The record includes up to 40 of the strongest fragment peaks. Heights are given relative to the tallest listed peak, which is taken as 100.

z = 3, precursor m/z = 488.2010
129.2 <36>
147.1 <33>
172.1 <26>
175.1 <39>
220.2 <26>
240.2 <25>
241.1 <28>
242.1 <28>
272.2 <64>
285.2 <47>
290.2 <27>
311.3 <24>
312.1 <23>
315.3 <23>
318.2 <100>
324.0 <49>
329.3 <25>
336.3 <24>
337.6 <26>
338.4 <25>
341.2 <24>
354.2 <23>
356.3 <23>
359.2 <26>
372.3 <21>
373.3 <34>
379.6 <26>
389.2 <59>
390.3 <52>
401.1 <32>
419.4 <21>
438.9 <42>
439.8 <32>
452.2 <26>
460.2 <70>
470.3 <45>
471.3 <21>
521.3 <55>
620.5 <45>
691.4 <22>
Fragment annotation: y1 = 175.1, y4 = 521.3, y5 = 620.5, y6 = 691.4, b5^2 = 318.2, y2-18 = 285.2, y3-18 = 372.3, b7-98^2 = 373.3
First choice: NS[Phospho]HESHAVMSQR
Confidence in the match: 65%
Could also be: NSHES[Phospho]HAVMSQR 30%
Protein's organism: Mus musculus

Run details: Origin (species): Mus musculus. For these measurements the instrument was Orbitrap Fusion Lumos. Fragment masses are of low resolution, good to about 0.5 m/z.